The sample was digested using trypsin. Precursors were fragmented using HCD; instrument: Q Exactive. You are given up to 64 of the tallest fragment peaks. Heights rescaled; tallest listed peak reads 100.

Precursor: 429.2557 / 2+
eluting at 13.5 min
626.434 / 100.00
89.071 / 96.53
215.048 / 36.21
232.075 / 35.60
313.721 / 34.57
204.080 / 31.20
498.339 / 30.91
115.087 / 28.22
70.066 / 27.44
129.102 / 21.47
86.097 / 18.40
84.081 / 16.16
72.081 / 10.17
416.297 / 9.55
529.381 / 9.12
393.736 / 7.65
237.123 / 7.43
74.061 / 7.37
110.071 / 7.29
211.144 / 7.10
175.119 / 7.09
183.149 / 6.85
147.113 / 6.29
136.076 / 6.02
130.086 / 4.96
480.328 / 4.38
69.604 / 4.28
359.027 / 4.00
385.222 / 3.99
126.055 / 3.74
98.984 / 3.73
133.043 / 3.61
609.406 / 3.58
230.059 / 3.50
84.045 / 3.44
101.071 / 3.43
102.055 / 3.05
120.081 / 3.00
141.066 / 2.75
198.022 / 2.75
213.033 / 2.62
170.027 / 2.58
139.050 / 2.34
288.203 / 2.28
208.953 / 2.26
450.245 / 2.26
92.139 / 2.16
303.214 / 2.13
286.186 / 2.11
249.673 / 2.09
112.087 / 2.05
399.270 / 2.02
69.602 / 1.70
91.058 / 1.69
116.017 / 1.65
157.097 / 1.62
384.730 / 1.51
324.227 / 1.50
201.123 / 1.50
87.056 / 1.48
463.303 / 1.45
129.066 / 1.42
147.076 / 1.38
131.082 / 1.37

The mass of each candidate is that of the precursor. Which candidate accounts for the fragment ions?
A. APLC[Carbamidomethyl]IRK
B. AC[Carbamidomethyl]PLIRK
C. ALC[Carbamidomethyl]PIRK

Choice B, AC[Carbamidomethyl]PLIRK.

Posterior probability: 99%
Fragment matches:
immonium P 70.066
immonium K-NH3 84.081
immonium L/I 86.097
immonium R-NH3 112.087
y1-H2O 129.102
y1-NH3 130.086
immonium C(cam) 133.043
y1 147.113
PL-CO internal 183.149
a2 204.080
PL internal 211.144
b2 232.075
y2-NH3 286.186
y2 303.214
y5++ 313.721
PLI internal 324.227
y6-NH3++ 385.222
y6++ 393.736
y3-NH3 399.270
y3 416.297
PLIR internal 480.328
y4 529.381
y5-NH3 609.406
y5 626.434